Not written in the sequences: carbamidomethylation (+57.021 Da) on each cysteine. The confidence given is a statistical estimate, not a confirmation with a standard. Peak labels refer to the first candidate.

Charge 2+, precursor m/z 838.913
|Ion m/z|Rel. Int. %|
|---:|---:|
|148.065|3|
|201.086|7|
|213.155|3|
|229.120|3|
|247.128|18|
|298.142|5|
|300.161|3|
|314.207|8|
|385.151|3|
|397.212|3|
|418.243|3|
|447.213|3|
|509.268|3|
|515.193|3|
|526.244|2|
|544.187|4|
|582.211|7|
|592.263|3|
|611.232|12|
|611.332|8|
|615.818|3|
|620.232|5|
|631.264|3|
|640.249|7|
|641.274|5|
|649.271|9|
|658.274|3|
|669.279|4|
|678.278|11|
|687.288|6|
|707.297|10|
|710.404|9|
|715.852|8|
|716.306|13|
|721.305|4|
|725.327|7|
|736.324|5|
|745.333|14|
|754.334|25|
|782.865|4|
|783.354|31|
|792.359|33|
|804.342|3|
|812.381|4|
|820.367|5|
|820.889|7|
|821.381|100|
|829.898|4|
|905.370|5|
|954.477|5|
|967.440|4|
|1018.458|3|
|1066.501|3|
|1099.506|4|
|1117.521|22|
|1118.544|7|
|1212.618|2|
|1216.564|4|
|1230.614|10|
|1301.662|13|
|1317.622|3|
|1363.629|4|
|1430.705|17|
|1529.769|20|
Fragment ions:
* 247.13 = y2
* 447.21 = y4
* 967.44 = y8
* 1066.50 = y9
* 1363.63 = y12
* 314.21 = b3
* 611.33 = b6
* 710.40 = b7
* 954.48 = b9
* 1117.52 = b10
* 1230.61 = b11
* 1301.66 = b12
* 1430.71 = b13
* 1529.77 = b14
* 229.12 = y2-H2O
* 820.37 = y7-H2O
* 1212.62 = b11-H2O
* 829.90 = parent-H2O^2
* 298.14 = internal PAE
* 641.27 = internal PAEVED
Candidate peptides:
1. VLTPAEVEDYLAEVE	99%
PTMs: none; Formula: C75H117N15O28; Monoisotopic mass: 1675.8192 Da; Matched intensity: 29%; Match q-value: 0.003; Order not fixed by the main ion series: V1-T3, P4-E6, E8-D9

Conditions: Sample conditions: organism: Physcomitrella patens. Digestion protease: trypsin. Data acquired on TripleTOF 5600.